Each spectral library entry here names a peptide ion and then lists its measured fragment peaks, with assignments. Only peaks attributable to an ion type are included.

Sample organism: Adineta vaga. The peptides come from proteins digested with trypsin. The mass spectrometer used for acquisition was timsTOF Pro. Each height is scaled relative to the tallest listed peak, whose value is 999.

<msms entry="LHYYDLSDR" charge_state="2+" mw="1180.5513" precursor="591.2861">
<mz_values>223.155 251.150 279.097 301.131 392.182 396.204 414.212 472.257 490.264 525.737 534.744 577.276 579.222 588.266 605.288 692.309 768.355 914.392 931.415 1068.469</mz_values>
<intensity_values>88 139 16 28 16 24 149 34 231 40 484 18 30 27 181 18 490 20 999 57</intensity_values>
<annotation>"a2" "b2" "int(YD)" "int(HY)" "int(YDL)" "b3-H2O" "b3" "y4-H2O" "y4" "y8-H2O 2+" "y8 2+" "b4" "int(HYYD)" "y5-NH3" "y5" "b5" "y6" "y7-NH3" "y7" "y8"</annotation>
</msms>
Probability correct: 0.99

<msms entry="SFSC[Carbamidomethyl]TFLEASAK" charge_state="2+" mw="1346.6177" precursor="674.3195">
<mz_values>207.112 235.109 294.146 305.181 322.141 358.212 376.219 409.156 505.264 513.748 600.329 618.350 621.800 630.800 665.310 712.286 765.416 848.448 866.466 1026.500 1096.511 1113.523</mz_values>
<intensity_values>279 92 66 117 98 78 154 82 590 68 107 504 96 81 115 61 845 125 999 304 59 892</intensity_values>
<annotation>"a2" "b2" "a3" "y3" "b3" "y4-H2O" "y4" "int(C[Carbamidomethyl]TF)" "y5" "y9 2+" "y6-H2O" "y6" "y11-H2O 2+" "y11 2+" "prec-H2O 2+" "b6-H2O" "y7" "y8-H2O" "y8" "y9" "y10-NH3" "y10"</annotation>
</msms>
Probability correct: 0.99

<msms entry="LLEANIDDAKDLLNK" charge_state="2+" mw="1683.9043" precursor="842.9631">
<mz_values>227.178 261.157 314.170 341.216 356.221 357.217 374.235 427.255 428.215 470.298 487.324 524.277 541.303 585.331 602.350 626.393 629.838 637.356 654.384 656.341 665.356 720.868 721.368 721.876 729.877 730.452 786.420 801.483 833.946 834.447 884.434 916.515 1014.501 1031.536 1144.623 1198.595 1258.666 1311.689 1312.664 1329.704 1424.758 1458.740 1459.741</mz_values>
<intensity_values>64 76 49 48 345 61 129 197 243 165 270 68 511 51 244 92 103 163 271 45 344 116 134 233 999 70 190 388 53 156 180 204 45 550 205 122 321 62 97 142 77 125 156</intensity_values>
<annotation>"b2" "y2" "int(LEA)" "int(LLN)" "b3" "y3-NH3" "y3" "b4" "int(LEAN)" "y4-NH3" "y4" "b5-NH3" "b5" "y5-NH3" "y5" "a6" "y11 2+" "b6-NH3" "b6" "b12 2+" "y12 2+" "y13-H2O 2+" "y13-NH3 2+" "y13-NH3 2+ M+1" "y13 2+" "y6" "y14 2+" "y7" "prec-H2O 2+" "prec-NH3 2+" "b8" "y8" "y9-NH3" "y9" "y10" "b11" "y11" "b12" "y12-NH3" "y12" "b13" "y13" "y13 M+1"</annotation>
</msms>
Probability correct: 0.99

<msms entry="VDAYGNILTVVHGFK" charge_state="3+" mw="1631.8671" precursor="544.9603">
<mz_values>207.112 235.107 285.158 286.137 335.134 342.160 351.204 441.225 450.769 488.264 587.331 592.845 603.241 620.266 686.401 733.356 758.895 769.434 787.448 883.514 900.535 947.481 1013.622 1127.655</mz_values>
<intensity_values>105 54 71 49 98 88 41 77 74 540 170 167 51 125 222 134 81 56 999 78 458 40 70 89</intensity_values>
<annotation>"int(AY-CO)" "int(AY)" "int(GNI)" "b3" "int(YGN)" "int(HGF)" "y3" "int(VHGF)" "y8 2+" "y4" "y5" "y11 2+" "b6-NH3" "b6" "y6" "b7" "y14-NH3 2+" "y7-H2O" "y7" "y8-NH3" "y8" "b9" "y9" "y10"</annotation>
</msms>
Probability correct: 0.99